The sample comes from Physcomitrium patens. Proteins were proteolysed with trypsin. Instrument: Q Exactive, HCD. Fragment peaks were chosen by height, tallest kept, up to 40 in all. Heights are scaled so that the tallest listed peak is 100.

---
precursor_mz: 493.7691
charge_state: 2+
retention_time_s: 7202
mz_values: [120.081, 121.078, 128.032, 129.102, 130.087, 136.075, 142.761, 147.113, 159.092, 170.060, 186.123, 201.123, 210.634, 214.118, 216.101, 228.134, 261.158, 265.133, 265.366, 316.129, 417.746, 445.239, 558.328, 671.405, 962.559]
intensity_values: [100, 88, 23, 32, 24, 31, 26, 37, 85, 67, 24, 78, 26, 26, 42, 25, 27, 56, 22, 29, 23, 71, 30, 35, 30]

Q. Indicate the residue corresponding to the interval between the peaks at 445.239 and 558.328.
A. A gap of 113.089 fits leucine or isoleucine (L/I), residue mass 113.084.

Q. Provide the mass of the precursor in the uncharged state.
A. Evaluating 2 × (m/z − 1.00728) gives 985.524 Da.

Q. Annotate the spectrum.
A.
147.11	y1+ +K
261.16	y3+ +GG
445.24	y5+ +PS
558.33	y6+ +L
671.41	y7+ +I
316.13	b2+ +WE
129.10	y1-H2O+
130.09	y1-NH3+
186.12	y2-H2O+
214.12	y5-H2O++
159.09	W immonium

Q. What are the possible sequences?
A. {"WEILPSGGK": "99%"}

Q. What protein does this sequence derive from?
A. Allyl alcohol dehydrogenase-like protein (PHYPA_018291, A0A2K1JH62), residues 76 to 84.

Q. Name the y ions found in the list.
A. y1, y3, y5, y6 and y7.

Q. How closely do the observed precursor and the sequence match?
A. We calculate m/z 493.7689, so the error is +0.4 ppm.